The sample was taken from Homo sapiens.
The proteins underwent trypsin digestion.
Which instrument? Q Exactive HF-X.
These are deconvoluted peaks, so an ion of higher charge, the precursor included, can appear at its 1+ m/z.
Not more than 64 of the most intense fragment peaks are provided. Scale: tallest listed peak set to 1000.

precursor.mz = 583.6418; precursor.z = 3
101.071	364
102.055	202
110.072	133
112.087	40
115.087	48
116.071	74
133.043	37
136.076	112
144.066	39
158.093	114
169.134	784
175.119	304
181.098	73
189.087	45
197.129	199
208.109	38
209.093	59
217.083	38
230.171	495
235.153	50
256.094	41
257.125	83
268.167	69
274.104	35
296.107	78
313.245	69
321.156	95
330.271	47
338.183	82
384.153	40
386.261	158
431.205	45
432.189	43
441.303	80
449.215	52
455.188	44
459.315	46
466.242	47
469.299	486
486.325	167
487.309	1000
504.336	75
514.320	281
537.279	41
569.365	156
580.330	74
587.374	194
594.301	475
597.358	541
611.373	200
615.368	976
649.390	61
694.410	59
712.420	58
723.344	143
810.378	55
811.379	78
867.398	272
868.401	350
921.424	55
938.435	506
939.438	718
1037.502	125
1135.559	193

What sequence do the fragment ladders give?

A precursor at m/z 583.6418 with charge 3+ means a neutral mass of 1747.904 Da.

y series, C-terminal residue first, counted from water plus a proton (19.018):
y1 175.119: +156.101 = R
y2 338.183: +163.064 = Y
y3 466.242: +128.059 = Q
y4 537.279: +71.037 = A
y5 594.301: +57.022 = G
y6 723.344: +129.043 = E
y7 810.378: +87.034 = S
y8 867.398: +57.020 = G
y9 938.435: +71.037 = A
y10 1037.502: +99.067 = V
Last y ion to whole peptide (MH+): 711.41 = a gap (residues unknown)

Beginning at a proton (1.007), read the b ions from the N-terminus:
b2 487.309: +486.302 = a gap that could be E + K(+229.16)
b3 615.368: +128.059 = Q
b4 712.420: +97.052 = P

What the steps support is {486.302}QPVAGSEGAQYR; they leave the rest open.

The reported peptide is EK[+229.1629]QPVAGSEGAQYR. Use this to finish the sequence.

486.302 Da is EK[+229.1629], whose residues add up to 486.300.
Peptide mass: 1747.906 Da (calculated).

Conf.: 99%
Interpreted peaks: 101.07 [imm(Q)] | 102.06 [a1] | 112.09 [imm(R-NH3)] | 136.08 [imm(Y)] | 158.09 [y1-NH3] | 169.13 [int(PV-CO)] | 175.12 [y1] | 189.09 [int(SE-CO)] | 197.13 [int(PV)] | 217.08 [int(SE)] | 230.17 [tag ion] | 235.15 [b2-H2O++] | 256.09 [int(GSE-H2O)] | 257.13 [int(GAQ)] | 268.17 [int(PVA)] | 274.10 [int(GSE)] | 321.16 [y2-NH3] | 338.18 [y2] | 449.22 [y3-NH3] | 459.32 [a2] | 466.24 [y3] | 469.30 [b2-H2O] | 486.33 [int(K[+229.1629]Q)] | 487.31 [b2] | 537.28 [y4] | 587.37 [a3] | 594.30 [y5] | 597.36 [b3-H2O] | 615.37 [b3] | 694.41 [b4-H2O] | 712.42 [b4] | 723.34 [y6] | 810.38 [y7] | 867.40 [y8] | 938.44 [y9] | 1037.50 [y10]